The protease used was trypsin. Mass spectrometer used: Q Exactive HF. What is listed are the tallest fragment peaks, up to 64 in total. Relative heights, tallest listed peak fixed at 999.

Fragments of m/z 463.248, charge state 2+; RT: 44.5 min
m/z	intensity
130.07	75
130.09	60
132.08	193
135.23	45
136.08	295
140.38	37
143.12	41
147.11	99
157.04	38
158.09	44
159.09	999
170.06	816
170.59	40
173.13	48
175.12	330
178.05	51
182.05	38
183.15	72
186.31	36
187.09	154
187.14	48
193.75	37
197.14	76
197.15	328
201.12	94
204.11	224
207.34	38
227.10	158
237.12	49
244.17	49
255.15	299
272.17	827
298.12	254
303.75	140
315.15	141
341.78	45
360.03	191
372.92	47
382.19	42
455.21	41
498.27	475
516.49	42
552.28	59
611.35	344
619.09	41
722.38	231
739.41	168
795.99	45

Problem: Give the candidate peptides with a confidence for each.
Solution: WQLPEPR 99%

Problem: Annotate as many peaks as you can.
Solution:
imm(W): 159.09
y2: 272.17
y4: 498.27
y5: 611.35
y1: 175.12
y2-NH3: 255.15
b2-NH3: 298.12
y6-NH3: 722.38
y6: 739.41
PE internal: 227.10
b2: 315.15
y1-NH3: 158.09